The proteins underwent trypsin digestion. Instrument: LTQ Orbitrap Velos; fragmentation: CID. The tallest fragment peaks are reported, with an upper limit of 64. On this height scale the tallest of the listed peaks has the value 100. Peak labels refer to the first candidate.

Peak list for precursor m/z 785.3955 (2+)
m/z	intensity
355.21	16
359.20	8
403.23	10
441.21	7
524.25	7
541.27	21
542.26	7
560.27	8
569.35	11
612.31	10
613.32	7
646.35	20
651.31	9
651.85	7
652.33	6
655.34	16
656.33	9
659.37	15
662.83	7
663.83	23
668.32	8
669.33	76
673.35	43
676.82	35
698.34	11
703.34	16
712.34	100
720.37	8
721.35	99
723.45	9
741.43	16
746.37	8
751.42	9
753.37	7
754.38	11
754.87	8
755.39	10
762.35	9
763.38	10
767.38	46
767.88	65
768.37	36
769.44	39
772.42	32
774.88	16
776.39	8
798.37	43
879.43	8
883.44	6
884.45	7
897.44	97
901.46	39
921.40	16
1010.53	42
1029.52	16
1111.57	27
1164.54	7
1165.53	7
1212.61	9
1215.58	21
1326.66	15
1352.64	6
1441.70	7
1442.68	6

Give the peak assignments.
355.21 -> y3+ +HAK, 541.27 -> y5+ +GE, 612.31 -> y6+ +A, 669.33 -> y7+ +G, 798.37 -> y8+ +E, 897.44 -> y9+ +V, 1010.53 -> y10+ +I, 1111.57 -> y11+ +T, 1212.61 -> y12+ +T, 1326.66 -> y13+ +N, 663.83 -> y13++, 1441.70 -> y14+ +D, 721.35 -> y14++, 560.27 -> b5+, 673.35 -> b6+ +I, 772.42 -> b7+ +V, 901.46 -> b8+ +E, 1029.52 -> b10+ +GA, 1215.58 -> b12+ +GE, 1352.64 -> b13+ +H, 676.82 -> b13++, 712.34 -> b14++ +A, 524.25 -> y5-NH3+, 879.43 -> y9-H2O+, 441.21 -> b4-H2O+, 655.34 -> b6-H2O+, 656.33 -> b6-NH3+, 755.39 -> b7-NH3+, 883.44 -> b8-H2O+, 668.32 -> b13-NH3++, 703.34 -> b14-H2O++, 776.39 -> precursor-H2O++, 884.45 -> b8-H2O+ isotope

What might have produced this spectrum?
{"KDNTTIVEGAGEHAK": 0.99}

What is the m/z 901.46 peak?
Ion: b8+. m/z: 901.46. Corresponds to the first 8 residues (KDNTTIVE), charge 1+.